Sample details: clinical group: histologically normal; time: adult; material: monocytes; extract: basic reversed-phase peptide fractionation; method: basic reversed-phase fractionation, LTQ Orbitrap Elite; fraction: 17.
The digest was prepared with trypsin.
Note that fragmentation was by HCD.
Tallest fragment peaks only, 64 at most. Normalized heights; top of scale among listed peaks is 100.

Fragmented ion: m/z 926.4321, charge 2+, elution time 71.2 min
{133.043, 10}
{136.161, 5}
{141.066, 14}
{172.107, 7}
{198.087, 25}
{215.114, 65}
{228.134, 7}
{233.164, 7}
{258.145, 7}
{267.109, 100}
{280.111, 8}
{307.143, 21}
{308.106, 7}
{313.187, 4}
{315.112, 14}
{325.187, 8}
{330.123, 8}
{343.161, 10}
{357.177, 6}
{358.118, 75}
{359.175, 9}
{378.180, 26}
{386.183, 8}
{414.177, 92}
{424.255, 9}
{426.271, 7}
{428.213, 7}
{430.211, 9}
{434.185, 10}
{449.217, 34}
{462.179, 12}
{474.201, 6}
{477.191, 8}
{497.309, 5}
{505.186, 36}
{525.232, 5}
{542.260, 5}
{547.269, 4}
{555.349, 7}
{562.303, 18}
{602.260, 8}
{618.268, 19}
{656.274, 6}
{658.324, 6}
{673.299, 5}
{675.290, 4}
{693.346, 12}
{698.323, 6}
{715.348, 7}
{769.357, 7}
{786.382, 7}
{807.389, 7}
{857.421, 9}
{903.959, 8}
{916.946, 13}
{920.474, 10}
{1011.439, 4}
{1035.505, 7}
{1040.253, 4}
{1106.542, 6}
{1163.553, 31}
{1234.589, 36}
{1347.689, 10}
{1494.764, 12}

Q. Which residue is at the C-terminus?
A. Lysine, written K.

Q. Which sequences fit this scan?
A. [+43.0058]-PGC[+57.0215]FIAGADINMLAAC[+57.0215]K [0.99]

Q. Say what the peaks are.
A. 133.043 = imm(C(cam)), 141.066 = b1, 198.087 = b2, 228.134 = internal-IN, 280.111 = internal-C[+57.0215]F-CO, 307.143 = y2, 308.106 = internal-C[+57.0215]F, 313.187 = internal-IAGA, 330.123 = a3, 343.161 = internal-DIN, 357.177 = internal-GADI, 358.118 = b3, 359.175 = internal-INM, 378.180 = y3, 430.211 = internal-NMLA, 449.217 = y4, 474.201 = internal-DINM, 477.191 = a4, 505.186 = b4, 562.303 = y5, 618.268 = b5, 693.346 = y6, 807.389 = y7, 920.474 = y8, 1035.505 = y9, 1106.542 = y10, 1163.553 = y11, 1234.589 = y12, 1347.689 = y13, 1494.764 = y14

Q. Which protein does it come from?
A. Trifunctional enzyme subunit alpha, mitochondrial (HADHA, P40939), residues 95 to 111.

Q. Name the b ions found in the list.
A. b1, b2, b3, b4 and b5.

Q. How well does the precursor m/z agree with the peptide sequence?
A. Computed m/z 926.4311, giving +1.0 ppm error.